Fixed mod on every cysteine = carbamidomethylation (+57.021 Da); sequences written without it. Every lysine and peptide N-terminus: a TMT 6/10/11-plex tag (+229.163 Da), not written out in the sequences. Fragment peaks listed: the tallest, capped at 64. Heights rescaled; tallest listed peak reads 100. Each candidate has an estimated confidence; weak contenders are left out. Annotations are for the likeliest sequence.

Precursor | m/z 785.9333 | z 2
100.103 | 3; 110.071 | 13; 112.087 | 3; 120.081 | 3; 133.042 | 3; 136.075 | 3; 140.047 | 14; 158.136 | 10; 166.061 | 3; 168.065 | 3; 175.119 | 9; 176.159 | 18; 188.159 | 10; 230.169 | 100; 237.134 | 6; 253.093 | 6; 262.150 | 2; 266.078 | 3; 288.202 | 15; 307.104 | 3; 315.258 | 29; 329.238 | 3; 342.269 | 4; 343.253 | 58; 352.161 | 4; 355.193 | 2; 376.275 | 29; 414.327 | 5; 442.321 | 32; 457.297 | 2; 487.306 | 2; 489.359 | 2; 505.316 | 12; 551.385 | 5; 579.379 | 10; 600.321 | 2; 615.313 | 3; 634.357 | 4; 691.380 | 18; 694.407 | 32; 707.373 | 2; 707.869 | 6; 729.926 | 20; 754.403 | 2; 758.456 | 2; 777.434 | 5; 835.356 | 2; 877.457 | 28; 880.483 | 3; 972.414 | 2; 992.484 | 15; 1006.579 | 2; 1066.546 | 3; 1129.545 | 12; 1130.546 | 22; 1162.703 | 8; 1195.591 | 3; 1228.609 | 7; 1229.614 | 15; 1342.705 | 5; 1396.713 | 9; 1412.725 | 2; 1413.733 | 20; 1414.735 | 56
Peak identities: y1 +K (376.28) | y2 +E (505.32) | y3 +E (634.36) | y4 +G (691.38) | y5 +W (877.46) | y6 +D (992.48) | y7 +H (1129.55) | y8 +V (1228.61) | b1 +I (343.25) | b2 +V (442.32) | b3 +H (579.38) | b4 +D (694.41) | b5 +W (880.48) | b7 +GE (1066.55) | b8 +E (1195.59) | y2-H2O (487.31) | a1 (315.26) | a2 (414.33) | a3 (551.39) | VH internal (237.13) | HD internal (253.09) | VHD internal (352.16) | immonium H (110.07) | whole tag (230.17)
Shortlist: {"IVHDWGEEK": "99%"}
Mods: only the fixed ones; Mass error: -2.3 ppm; Intensity explained: 59%; Bonds covered: 8 of 8; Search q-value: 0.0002; Source protein: Acetylserotonin O-methyltransferase (NEMVEDRAFT_v1g179511, A7RLU9); Species: Nematostella vectensis; Precursor neutral mass: 1569.852 Da; Stretches of unproven order: none

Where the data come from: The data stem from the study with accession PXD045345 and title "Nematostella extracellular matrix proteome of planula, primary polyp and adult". Taxonomy: Nematostella vectensis. Experimental condition: material: decellularized mesoglea (extracellular matrix). Digestion protease: trypsin. Instrument = Q Exactive.